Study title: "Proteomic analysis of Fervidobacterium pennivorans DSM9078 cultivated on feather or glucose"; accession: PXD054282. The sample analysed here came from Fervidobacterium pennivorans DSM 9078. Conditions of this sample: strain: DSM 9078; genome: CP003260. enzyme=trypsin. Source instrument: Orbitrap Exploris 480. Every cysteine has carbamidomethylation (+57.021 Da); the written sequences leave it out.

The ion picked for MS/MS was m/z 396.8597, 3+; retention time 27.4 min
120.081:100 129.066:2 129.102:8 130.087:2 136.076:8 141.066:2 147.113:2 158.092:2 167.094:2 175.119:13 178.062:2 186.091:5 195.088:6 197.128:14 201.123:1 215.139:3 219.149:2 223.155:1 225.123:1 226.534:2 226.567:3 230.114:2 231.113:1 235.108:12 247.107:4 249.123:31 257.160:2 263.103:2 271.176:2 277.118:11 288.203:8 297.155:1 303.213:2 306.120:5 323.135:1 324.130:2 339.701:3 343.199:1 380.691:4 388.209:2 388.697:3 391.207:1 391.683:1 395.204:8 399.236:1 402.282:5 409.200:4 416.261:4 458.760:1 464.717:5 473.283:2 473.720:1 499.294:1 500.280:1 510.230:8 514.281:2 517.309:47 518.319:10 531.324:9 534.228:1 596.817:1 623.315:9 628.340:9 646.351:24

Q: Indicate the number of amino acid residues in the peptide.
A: 10 residues long.

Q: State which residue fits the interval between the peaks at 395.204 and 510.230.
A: With a residue mass of 115.027, aspartate (D) matches the gap of 115.026.

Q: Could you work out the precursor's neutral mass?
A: Evaluating 3 × (m/z − 1.00728) gives 1187.557 Da.

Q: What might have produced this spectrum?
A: ELEGHIDGYR
Posterior probability: 0.99

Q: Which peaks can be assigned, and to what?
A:
| m/z | ion |
|---|---|
| 136.076 | immonium Y |
| 158.092 | y1-NH3 |
| 175.119 | y1 |
| 215.139 | a2 |
| 225.123 | b2-H2O |
| 247.107 | y4-NH3 2+ |
| 380.691 | y6 2+ |
| 395.204 | y3 |
| 409.200 | y7 2+ |
| 464.717 | y8-H2O 2+ |
| 473.720 | y8 2+ |
| 510.230 | y4 |
| 623.315 | y5 |

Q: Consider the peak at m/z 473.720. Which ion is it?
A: The peak at m/z 473.720 is assigned to y8 2+, which represents the last 8 residues (EGHIDGYR), charge 2+.

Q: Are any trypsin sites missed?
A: Missed cleavages: none.

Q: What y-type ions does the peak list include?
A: y1, y3, y4, y5, y6, y7 and y8.

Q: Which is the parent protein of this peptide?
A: Peptidase family protein (Ferpe_1936, H9UEP2), residues 29 to 38.